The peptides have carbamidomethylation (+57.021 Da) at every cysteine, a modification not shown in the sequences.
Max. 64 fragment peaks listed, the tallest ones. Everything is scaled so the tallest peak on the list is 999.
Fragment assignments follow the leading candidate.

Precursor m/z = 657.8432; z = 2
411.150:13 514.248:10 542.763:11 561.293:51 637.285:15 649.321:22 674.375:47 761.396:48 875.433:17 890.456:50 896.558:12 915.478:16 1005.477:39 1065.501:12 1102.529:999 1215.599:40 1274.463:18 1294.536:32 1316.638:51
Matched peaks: y10+ = 1102.529 | y5+ = 561.293 | y8+ = 890.456 | y6+ = 674.375 | y11+ = 1215.599 | y9+ = 1005.477 | precursor-NH3++ = 649.321 | y10-H2O++ = 542.763
Peptide: VIPDESIASVER [very strong]
Molecular formula: C56H95N15O21
Precursor mass error: -8.2 ppm
Bond coverage: 6 of 11
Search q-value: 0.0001
From protein: Isocitrate dehydrogenase [NAD] subunit 2, mitochondrial (PDIGIT_LOCUS154, A0A9W4XFY5)
Protein positions: 99-110
Taxon: Periconia digitata
Measured neutral mass: 1313.672 Da
Cleavage: one end was not made by the enzyme
Residues whose order the peaks leave open: E5-S6, A8-R12

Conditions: Organism of origin: Periconia digitata. The sample: strain: Y3 (CNCM I-4278); material: mycelium. The digestion used trypsin. Spectrometer: timsTOF Pro.